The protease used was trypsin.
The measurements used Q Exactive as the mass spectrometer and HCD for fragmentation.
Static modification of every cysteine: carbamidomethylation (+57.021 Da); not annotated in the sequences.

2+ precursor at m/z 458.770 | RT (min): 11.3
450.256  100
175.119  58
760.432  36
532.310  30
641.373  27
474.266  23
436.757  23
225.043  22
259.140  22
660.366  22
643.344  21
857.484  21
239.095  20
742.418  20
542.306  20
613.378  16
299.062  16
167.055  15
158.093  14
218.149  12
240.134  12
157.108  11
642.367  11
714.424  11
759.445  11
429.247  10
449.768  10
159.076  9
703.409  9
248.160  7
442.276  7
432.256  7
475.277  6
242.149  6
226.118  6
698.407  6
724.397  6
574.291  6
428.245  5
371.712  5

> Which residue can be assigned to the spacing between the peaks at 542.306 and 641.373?
The two peaks differ by 99.067; this matches valine (V), residue mass 99.068.

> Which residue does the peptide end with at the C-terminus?
It is arginine (R).

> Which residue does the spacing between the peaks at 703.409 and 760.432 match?
The step is 57.023; glycine (G) has residue mass 57.021 and matches it.

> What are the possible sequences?
RGATVGVTR (0.99)

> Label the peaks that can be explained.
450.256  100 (precursor-NH3^2)
175.119  58 (y1)
760.432  36 (y8)
532.310  30 (?)
641.373  27 (b7)
474.266  23 (?)
436.757  23 (?)
225.043  22 (?)
259.140  22 (y2-NH3)
660.366  22 (?)
643.344  21 (?)
857.484  21 (?)
239.095  20 (?)
742.418  20 (b8)
542.306  20 (b6)
613.378  16 (a7)
299.062  16 (?)
167.055  15 (?)
158.093  14 (y1-NH3)
218.149  12 (?)
240.134  12 (?)
157.108  11 (y1-H2O)
642.367  11 (?)
714.424  11 (a8)
759.445  11 (?)
429.247  10 (?)
449.768  10 (precursor-H2O^2)
159.076  9 (?)
703.409  9 (y7)
248.160  7 (?)
442.276  7 (?)
432.256  7 (y4)
475.277  6 (?)
242.149  6 (?)
226.118  6 (?)
698.407  6 (?)
724.397  6 (?)
574.291  6 (?)
428.245  5 (?)
371.712  5 (b8^2)

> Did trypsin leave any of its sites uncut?
Uncut after R1; total 1.

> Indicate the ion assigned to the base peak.
The peak at m/z 450.256 is precursor-NH3^2: the whole peptide after loss of ammonia.

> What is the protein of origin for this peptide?
DNA-directed RNA polymerase subunit beta (LOC104216839, A0A1U7VTM5, Nicotiana sylvestris), residues 328 to 336 (not unique: other genes encoding it, 3).

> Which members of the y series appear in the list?
y1, y4, y7 and y8.